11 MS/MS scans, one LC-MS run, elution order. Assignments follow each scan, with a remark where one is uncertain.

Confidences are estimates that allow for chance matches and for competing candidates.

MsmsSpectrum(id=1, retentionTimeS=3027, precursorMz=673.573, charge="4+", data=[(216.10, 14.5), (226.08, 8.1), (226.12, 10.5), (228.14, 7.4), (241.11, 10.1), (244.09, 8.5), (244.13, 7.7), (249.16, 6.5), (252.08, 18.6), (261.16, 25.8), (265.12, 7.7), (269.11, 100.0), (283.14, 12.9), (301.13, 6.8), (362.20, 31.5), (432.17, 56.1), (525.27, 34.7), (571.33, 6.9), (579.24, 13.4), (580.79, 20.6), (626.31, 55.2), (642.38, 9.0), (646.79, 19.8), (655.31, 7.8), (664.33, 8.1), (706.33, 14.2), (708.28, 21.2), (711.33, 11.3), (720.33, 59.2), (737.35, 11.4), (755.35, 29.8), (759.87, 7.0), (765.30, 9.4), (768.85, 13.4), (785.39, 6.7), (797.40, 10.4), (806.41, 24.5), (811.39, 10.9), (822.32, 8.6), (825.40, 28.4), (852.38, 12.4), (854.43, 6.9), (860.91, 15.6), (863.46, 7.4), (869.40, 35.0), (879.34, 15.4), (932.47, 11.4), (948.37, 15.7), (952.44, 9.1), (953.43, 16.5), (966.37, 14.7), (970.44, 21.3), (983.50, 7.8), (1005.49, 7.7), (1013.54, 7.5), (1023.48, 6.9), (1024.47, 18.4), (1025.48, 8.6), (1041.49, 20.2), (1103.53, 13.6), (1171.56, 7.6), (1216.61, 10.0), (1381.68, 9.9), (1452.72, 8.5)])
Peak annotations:
* 269.11 = b2
* 720.33 = b13 2+
* 432.17 = b3
* 626.31 = y5
* 869.40 = y7
* 525.27 = y4
* 362.20 = y3
* 755.35 = y6
* 825.40 = b15 2+
* 261.16 = y2
* 806.41 = y14 2+
* 970.44 = y8
* 708.28 = b5
* 1041.49 = y9
* 646.79 = b12 2+
* 1024.47 = y9-NH3
* 948.37 = b9-H2O
* 860.91 = b16 2+
* 879.34 = b8
* 966.37 = b9
* 216.10 = internal-TN
* 579.24 = b4
* 768.85 = b14 2+
* 852.38 = y7-NH3
* 737.35 = y6-H2O
* 711.33 = b13-H2O 2+
* 797.40 = y14-H2O 2+
* 241.11 = a2
* 765.30 = b6
* 952.44 = y8-H2O
* 822.32 = b7
* 244.09 = internal-NE
* 226.08 = internal-NE-H2O
* 983.50 = y19-NH3 2+
* 244.13 = y2-NH3
* 265.12 = internal-TY
* 1023.48 = y9-H2O
* 854.43 = y15-NH3 2+
* 301.13 = internal-HY
Peptide call: MHYFEGGGSIGRFPIATNETYTNK selected as M+1 (99%)
Share of listed intensity explained: 76% | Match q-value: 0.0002 | Order not fixed by the main ion series: M1-H2, G11-R12, N23-K24

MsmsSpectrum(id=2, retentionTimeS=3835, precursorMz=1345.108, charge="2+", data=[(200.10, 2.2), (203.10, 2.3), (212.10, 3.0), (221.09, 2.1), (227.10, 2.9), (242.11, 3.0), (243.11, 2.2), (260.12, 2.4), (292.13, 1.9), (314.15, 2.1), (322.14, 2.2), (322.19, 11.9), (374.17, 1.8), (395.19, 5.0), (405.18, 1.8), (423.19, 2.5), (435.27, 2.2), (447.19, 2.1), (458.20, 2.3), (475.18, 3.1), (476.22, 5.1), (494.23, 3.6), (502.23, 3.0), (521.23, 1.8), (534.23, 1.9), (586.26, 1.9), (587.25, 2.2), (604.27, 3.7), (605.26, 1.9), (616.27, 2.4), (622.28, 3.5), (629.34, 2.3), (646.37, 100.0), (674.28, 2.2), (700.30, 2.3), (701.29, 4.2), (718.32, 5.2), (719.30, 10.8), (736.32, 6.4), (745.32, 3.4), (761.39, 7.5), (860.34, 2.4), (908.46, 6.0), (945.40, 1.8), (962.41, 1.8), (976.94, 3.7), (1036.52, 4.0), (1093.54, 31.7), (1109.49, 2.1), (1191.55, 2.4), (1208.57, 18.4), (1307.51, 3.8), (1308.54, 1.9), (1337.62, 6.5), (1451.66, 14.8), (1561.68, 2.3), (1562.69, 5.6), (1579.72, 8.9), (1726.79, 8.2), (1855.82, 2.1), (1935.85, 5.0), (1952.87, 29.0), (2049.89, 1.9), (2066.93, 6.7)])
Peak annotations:
* 646.37 = y5
* 1093.54 = y9
* 1952.87 = y16
* 1208.57 = y10
* 1451.66 = y12
* 322.19 = y2
* 719.30 = b7-NH3
* 1579.72 = y13
* 1726.79 = y14
* 761.39 = y6
* 2066.93 = y17
* 1337.62 = y11
* 736.32 = b7
* 908.46 = y7
* 1562.69 = y13-NH3
* 718.32 = b7-H2O
* 476.22 = b5-H2O
* 395.19 = a4
* 1935.85 = y16-NH3
* 1036.52 = y8
* 976.94 = y16 2+
* 604.27 = b6-H2O
* 494.23 = b5
* 622.28 = b6
* 745.32 = internal-PEFQNE
* 242.11 = b3-H2O
* 502.23 = internal-PEFQ
* 212.10 = internal-NP
* 227.10 = internal-PE
* 423.19 = b4
* 260.12 = b3
* 616.27 = internal-PEFQN
* 1191.55 = y10-NH3
* 203.10 = b2
* 629.34 = y5-NH3
* 200.10 = internal-AQ
* 435.27 = y3
* 322.14 = internal-TGY
* 243.11 = internal-QN
* 1855.82 = y15
* 1109.49 = b10
* 221.09 = internal-GY
* 314.15 = internal-AQN
* 605.26 = b6-NH3
* 2049.89 = y17-NH3
* 292.13 = internal-GYA
* 962.41 = b9
* 945.40 = b9-NH3
* 405.18 = b4-H2O
* 374.17 = internal-PEF
Peptide call: TTGYAQNPEFQNEN[Deamidated]GQFDPNIFR selected as M+1 (90%)
Share of listed intensity explained: 91% | Order not fixed by the main ion series: P19-N20, F22-R23

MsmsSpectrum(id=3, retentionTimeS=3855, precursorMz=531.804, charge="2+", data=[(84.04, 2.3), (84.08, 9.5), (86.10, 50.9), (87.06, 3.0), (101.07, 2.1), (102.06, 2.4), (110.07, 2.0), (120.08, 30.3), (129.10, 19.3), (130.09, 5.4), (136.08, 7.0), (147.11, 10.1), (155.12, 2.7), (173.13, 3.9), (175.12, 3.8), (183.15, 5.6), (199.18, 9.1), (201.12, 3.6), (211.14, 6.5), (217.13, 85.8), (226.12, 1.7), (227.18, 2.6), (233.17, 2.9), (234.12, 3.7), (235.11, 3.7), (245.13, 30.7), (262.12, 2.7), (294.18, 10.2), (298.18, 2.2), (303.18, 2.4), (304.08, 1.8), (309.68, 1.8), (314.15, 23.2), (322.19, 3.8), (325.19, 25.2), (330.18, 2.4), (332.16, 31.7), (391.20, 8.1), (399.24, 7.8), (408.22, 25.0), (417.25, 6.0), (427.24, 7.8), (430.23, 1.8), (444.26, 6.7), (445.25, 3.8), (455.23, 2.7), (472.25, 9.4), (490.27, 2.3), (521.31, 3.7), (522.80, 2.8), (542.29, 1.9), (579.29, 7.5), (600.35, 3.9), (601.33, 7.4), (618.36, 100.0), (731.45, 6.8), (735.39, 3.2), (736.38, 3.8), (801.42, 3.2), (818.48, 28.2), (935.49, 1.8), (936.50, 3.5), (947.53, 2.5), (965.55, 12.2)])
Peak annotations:
* 618.36 = y5
* 217.13 = a2
* 86.10 = immonium L/I
* 332.16 = b3
* 245.13 = b2
* 120.08 = immonium F
* 818.48 = y7
* 325.19 = internal-PIN
* 408.22 = y3
* 314.15 = b3-H2O
* 129.10 = y1-H2O
* 965.55 = y8
* 294.18 = y2
* 147.11 = y1
* 84.08 = immonium K-NH3
* 472.25 = internal-PINF
* 391.20 = y3-NH3
* 427.24 = b4-H2O
* 601.33 = y5-NH3
* 731.45 = y6
* 211.14 = internal-IP
* 417.25 = a4
* 183.15 = internal-IP-CO
* 130.09 = y1-NH3
* 173.13 = internal-SI-CO
* 445.25 = b4
* 521.31 = y4
* 234.12 = internal-NF-CO
* 235.11 = internal-FS
* 201.12 = internal-SI
* 87.06 = immonium N
* 522.80 = p-H2O 2+
* 262.12 = internal-NF
* 947.53 = y8-H2O
* 298.18 = internal-SIP
* 309.68 = y5 2+
Peptide call: PFSIPINFK (99%)
Share of listed intensity explained: 86% | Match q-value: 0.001 | Order not fixed by the main ion series: none

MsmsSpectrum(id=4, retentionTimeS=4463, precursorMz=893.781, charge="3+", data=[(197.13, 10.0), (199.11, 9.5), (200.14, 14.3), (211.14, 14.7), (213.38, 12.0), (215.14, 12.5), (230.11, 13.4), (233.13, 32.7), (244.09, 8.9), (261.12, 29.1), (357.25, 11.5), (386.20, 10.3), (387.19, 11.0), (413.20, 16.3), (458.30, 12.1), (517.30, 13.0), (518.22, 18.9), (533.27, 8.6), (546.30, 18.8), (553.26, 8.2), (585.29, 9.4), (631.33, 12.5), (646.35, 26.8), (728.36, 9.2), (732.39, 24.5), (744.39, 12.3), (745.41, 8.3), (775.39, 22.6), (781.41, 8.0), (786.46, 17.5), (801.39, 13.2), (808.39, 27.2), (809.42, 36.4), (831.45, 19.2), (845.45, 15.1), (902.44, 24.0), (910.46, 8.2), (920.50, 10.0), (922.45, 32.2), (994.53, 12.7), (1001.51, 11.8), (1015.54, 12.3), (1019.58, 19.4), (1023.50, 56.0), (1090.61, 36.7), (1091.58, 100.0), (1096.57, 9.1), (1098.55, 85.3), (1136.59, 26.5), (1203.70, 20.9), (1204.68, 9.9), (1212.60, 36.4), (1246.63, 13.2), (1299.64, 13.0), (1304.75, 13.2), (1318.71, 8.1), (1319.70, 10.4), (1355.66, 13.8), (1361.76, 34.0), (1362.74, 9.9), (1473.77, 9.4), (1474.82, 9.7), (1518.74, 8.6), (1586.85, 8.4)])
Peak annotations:
* 1023.50 = y8
* 809.42 = b7
* 922.45 = y7
* 646.35 = b6
* 1136.59 = y9
* 775.39 = y6
* 413.20 = internal-PTVD
* 1246.63 = y21 2+
* 1299.64 = y10
* 517.30 = y4
* 387.19 = y3-NH3
* 386.20 = y3-H2O
* 533.27 = b5
Peptide call: ADKFALYPTVDGTYLTFEELQEK selected as M+1 (90%)
Share of listed intensity explained: 24% | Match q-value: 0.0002 | Order not fixed by the main ion series: A1-D2, K3-A5, P8-T13, L20-K23

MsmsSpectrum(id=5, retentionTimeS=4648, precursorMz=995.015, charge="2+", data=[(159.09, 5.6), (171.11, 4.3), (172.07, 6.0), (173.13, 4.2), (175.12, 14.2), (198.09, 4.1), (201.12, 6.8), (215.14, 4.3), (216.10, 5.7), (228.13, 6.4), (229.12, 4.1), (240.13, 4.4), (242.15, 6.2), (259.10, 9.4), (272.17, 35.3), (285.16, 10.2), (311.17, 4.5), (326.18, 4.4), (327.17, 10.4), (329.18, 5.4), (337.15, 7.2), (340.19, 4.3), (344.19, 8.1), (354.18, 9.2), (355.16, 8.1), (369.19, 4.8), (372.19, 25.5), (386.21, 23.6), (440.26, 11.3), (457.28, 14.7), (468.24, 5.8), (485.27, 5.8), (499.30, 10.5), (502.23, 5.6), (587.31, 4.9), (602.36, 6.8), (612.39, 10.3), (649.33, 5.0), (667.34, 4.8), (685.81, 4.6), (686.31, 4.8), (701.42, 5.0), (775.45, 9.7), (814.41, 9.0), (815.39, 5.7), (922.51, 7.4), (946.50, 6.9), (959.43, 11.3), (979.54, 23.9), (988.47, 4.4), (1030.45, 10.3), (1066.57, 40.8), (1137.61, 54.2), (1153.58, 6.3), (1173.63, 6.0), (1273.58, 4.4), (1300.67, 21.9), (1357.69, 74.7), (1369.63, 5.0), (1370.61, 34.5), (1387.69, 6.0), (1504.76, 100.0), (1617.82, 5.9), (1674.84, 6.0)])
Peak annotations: none
Peptide call: unknown

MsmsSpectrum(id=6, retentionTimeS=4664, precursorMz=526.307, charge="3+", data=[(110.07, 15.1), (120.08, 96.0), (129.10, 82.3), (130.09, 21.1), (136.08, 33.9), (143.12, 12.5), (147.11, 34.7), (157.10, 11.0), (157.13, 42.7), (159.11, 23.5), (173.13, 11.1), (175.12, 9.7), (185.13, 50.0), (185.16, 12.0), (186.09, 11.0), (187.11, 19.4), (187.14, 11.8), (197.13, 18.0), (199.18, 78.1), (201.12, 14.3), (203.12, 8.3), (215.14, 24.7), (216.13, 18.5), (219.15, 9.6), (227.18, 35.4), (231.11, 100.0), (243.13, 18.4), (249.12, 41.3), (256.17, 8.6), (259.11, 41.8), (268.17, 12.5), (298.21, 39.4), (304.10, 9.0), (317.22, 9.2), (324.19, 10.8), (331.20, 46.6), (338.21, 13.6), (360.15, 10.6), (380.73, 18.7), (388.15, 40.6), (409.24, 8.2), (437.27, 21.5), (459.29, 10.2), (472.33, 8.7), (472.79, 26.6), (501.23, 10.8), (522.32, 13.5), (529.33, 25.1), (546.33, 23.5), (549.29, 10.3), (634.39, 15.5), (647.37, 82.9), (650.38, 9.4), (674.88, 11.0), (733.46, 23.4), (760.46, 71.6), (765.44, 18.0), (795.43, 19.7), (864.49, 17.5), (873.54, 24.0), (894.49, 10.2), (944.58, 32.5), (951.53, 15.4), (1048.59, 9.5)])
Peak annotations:
* 120.08 = immonium F
* 647.37 = y6
* 129.10 = y1-H2O
* 199.18 = internal-LL-CO
* 760.46 = y7
* 185.13 = internal-LA
* 331.20 = y3
* 157.13 = internal-LA-CO
* 259.11 = b2-H2O
* 249.12 = a2
* 388.15 = b3-H2O
* 298.21 = internal-LLA
* 227.18 = internal-LL
* 147.11 = y1
* 944.58 = y9
* 472.79 = y9 2+
* 529.33 = y10 2+
* 215.14 = internal-LT
* 873.54 = y8
* 546.33 = y5
* 437.27 = y8 2+
* 130.09 = y1-NH3
* 380.73 = y7 2+
* 216.13 = y2-H2O
* 243.13 = internal-EL
* 197.13 = internal-LT-H2O
* 187.14 = internal-LT-CO
* 157.10 = y3-H2O 2+
* 501.23 = b4-H2O
* 324.19 = y6 2+
* 459.29 = y4
Peptide call: EFELLALLTSKPSK selected as M+1 (99%)
Share of listed intensity explained: 68% | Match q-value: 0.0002 | Order not fixed by the main ion series: E1-L4, P12-S13

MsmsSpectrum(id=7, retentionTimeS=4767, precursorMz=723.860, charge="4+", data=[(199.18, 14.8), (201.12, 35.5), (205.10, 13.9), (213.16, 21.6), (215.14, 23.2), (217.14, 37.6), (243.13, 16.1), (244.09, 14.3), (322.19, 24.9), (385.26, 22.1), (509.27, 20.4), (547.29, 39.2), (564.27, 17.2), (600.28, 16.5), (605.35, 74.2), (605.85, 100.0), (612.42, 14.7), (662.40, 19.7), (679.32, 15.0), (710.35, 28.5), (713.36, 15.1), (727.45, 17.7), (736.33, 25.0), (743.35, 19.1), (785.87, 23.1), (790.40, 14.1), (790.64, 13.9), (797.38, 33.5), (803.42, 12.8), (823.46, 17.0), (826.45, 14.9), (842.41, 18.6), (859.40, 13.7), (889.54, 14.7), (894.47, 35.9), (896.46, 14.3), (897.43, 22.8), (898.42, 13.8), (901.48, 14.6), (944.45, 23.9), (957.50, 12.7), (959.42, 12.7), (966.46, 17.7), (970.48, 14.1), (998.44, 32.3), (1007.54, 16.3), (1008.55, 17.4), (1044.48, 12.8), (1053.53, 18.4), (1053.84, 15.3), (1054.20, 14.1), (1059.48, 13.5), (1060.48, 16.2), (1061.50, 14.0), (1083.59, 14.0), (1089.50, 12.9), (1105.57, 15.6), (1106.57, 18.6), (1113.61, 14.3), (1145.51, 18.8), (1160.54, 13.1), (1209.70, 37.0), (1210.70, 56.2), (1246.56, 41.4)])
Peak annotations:
* 736.33 = y12 2+
* 785.87 = y13 2+
* 842.41 = y14 2+
* 966.46 = b8
* 205.10 = b2
* 898.42 = y15-NH3 2+
Peptide call: FGFDEKELLELVDNEDFKSFENVK selected as M+1 (60%)

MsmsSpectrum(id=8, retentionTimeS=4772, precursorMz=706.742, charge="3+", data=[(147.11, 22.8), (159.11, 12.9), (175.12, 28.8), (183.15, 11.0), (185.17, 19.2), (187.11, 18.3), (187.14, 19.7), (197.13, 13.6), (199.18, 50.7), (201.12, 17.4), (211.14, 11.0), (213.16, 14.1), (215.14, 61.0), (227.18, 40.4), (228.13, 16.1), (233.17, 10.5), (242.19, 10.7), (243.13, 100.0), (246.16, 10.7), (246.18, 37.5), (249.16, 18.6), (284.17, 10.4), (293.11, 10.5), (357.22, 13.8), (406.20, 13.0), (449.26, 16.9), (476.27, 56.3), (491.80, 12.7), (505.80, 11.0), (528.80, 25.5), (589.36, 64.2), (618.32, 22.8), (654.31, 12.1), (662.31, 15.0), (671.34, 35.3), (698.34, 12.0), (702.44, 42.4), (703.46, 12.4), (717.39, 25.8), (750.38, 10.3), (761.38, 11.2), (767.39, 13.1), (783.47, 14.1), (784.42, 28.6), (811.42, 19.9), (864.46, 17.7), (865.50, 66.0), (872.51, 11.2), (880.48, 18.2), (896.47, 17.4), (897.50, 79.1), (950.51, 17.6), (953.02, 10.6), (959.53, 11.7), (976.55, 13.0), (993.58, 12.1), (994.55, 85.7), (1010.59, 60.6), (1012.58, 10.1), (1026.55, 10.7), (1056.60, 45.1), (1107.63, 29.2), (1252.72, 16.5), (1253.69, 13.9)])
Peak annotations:
* 243.13 = internal-LE
* 994.55 = y8
* 897.50 = b8
* 865.50 = y7
* 589.36 = y5
* 215.14 = internal-IT
* 1010.59 = b9
* 476.27 = y4
* 199.18 = a2
* 702.44 = y6
* 227.18 = b2
* 246.18 = y2
* 1107.63 = y9
* 147.11 = y1
* 187.14 = internal-IT-CO
* 880.48 = b8-NH3
* 449.26 = b8 2+
* 1252.72 = b11
* 228.13 = internal-NL
* 783.47 = b7
* 357.22 = y3-H2O
* 197.13 = internal-IT-H2O
* 406.20 = internal-LEY
* 505.80 = b9 2+
* 242.19 = internal-LK
* 293.11 = internal-EY
Peptide call: LILKGEENLLEYIITEVK selected as M+1 (99%)
Share of listed intensity explained: 61% | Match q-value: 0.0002 | Order not fixed by the main ion series: L3-E7, T15-E16

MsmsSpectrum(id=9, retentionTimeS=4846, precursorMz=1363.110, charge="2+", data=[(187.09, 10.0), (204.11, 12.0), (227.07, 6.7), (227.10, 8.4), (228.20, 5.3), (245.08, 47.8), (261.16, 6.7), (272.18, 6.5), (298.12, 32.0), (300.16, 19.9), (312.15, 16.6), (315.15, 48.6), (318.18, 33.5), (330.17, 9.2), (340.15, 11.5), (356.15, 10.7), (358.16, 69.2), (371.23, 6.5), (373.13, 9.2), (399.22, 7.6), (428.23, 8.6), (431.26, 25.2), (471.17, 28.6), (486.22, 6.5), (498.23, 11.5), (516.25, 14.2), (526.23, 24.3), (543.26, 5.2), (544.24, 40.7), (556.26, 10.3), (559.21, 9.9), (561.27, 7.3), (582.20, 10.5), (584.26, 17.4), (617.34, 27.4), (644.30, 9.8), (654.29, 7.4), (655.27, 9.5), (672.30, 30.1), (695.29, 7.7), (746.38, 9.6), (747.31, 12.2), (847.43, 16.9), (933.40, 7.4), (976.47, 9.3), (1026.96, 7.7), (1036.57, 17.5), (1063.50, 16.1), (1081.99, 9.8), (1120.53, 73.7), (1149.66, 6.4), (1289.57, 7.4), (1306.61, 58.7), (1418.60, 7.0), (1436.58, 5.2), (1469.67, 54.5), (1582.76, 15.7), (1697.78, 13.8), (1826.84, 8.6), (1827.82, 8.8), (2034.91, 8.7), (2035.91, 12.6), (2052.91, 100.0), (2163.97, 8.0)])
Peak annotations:
* 2052.91 = y17
* 1120.53 = y10
* 358.16 = b3
* 1306.61 = y11
* 1469.67 = y12
* 315.15 = internal-WQ
* 245.08 = b2
* 544.24 = b4
* 318.18 = y3
* 672.30 = b5
* 471.17 = internal-PEED
* 617.34 = y5
* 431.26 = y4
* 526.23 = b4-H2O
* 584.26 = internal-PEEDI
* 847.43 = y7
* 1063.50 = y9
* 1582.76 = y13
* 516.25 = a4
* 1697.78 = y14
* 2035.91 = y17-H2O isotope
* 340.15 = b3-H2O
* 356.15 = internal-PEE
* 1081.99 = y18-H2O 2+
* 644.30 = a5
* 746.38 = y6
* 655.27 = b5-NH3
* 976.47 = y8
* 330.17 = a3
* 2034.91 = y17-H2O
* 428.23 = internal-IWQ
* 227.10 = internal-PE
* 2163.97 = y18-NH3
* 1026.96 = y17 2+
* 1289.57 = y11-NH3
* 654.29 = b5-H2O
* 1418.60 = b11
* 227.07 = b2-H2O
* 261.16 = y2
* 543.26 = internal-DIWQ
Peptide call: EDIWQPEEDIYWGSETEWLGNK selected as M+1 (99%)
Share of listed intensity explained: 78% | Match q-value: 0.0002 | Order not fixed by the main ion series: E1-D2, P6-E8, N21-K22

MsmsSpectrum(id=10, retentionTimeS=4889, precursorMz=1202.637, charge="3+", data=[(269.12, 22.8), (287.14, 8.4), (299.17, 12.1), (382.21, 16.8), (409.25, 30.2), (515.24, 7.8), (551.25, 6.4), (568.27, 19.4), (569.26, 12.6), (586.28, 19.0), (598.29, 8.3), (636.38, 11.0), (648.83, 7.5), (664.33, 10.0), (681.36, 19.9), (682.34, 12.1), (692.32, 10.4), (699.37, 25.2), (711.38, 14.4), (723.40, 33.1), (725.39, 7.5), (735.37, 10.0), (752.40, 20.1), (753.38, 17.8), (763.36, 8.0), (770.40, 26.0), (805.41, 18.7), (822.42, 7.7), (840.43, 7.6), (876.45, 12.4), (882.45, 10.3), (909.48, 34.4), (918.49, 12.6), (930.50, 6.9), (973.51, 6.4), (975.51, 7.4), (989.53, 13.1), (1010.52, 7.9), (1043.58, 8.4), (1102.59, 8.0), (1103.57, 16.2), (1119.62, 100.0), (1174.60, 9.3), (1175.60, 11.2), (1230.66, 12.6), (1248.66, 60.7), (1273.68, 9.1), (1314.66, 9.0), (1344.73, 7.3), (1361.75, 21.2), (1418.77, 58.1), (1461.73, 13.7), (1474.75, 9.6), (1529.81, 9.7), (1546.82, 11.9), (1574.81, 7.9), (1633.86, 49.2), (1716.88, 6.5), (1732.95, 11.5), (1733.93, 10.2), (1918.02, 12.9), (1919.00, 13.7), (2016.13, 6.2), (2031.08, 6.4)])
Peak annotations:
* 1119.62 = y9
* 1248.66 = y10
* 1418.77 = y12
* 1633.86 = y14
* 909.48 = y7
* 723.40 = y6
* 409.25 = y3
* 770.40 = b8
* 699.37 = b7
* 269.12 = b3-H2O
* 1361.75 = y11
* 752.40 = b8-H2O
* 681.36 = b7-H2O
* 568.27 = b6-H2O
* 586.28 = b6
* 753.38 = b8-NH3
* 382.21 = b4-H2O
* 711.38 = internal-PIWSNI
* 1461.73 = b15
* 1918.02 = y17
* 1230.66 = y10-H2O
* 569.26 = b6-NH3
* 299.17 = internal-LGQ
* 682.34 = b7-NH3
* 1546.82 = y13
* 1732.95 = y15
* 636.38 = y5
* 1529.81 = y13-NH3
* 1314.66 = b14
* 287.14 = b3
* 1102.59 = y9-NH3
* 1574.81 = b16
* 515.24 = b5
* 1344.73 = y11-NH3
* 2031.08 = y18
Peptide call: NATLN[Deamidated]AIAPTTSSAFILGQVSQGIEPIWSNIYVK selected as M+1 (90%)
Share of listed intensity explained: 73% | Order not fixed by the main ion series: N1-T3, L4-N5, P9-A14, G18-Q19, P26-I27, N30-I31, Y32-K34

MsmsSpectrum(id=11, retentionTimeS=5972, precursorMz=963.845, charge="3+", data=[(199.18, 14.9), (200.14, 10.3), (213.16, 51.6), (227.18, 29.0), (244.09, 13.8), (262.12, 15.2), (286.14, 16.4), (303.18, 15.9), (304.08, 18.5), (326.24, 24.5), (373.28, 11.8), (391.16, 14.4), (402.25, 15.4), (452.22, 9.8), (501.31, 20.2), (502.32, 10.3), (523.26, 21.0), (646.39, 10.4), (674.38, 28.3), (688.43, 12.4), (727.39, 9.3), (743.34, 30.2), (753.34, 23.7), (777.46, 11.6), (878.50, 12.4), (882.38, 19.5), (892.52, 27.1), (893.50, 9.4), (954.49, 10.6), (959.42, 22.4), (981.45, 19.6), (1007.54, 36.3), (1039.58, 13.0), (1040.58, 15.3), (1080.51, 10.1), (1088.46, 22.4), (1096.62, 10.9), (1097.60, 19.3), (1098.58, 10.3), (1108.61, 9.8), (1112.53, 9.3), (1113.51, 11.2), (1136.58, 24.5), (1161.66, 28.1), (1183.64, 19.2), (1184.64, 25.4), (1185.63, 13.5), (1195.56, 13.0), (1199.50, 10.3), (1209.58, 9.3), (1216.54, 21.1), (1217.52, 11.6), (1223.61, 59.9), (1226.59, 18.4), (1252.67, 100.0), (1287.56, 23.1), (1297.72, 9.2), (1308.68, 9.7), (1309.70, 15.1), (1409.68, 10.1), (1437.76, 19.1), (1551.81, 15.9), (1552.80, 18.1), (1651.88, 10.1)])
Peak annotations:
* 1223.61 = y11
* 213.16 = b2
* 1007.54 = y9
* 1161.66 = b11
* 892.52 = y8
* 326.24 = b3
* 1136.58 = y10
* 1437.76 = b13
* 1552.80 = b14 isotope
* 1551.81 = b14
* 391.16 = internal-FEN
* 688.43 = y6
* 373.28 = y3
* 502.32 = y4
* 452.22 = internal-NVHT
Peptide call: VLLLENVHTAAFENLSEDGFSVELIK selected as M+2 (85%)
Share of listed intensity explained: 30% | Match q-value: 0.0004 | Order not fixed by the main ion series: V1-L2, L4-A11, F12-E13, G19-F20, S21-V22, L24-K26

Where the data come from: The sample was prepared from Maribacter sp. MAR_2009_72. Sample details: strain: MAR_2009_72 (DSM 29384); material: cells; medium: HaHa_100V with 0.3 g/L casamino acids; treatment: galactose; dose: 2 g/L; time: harvest at OD600 0.25. Cleavage enzyme: trypsin. Fragment spectra were generated by HCD and measured on Q Exactive HF.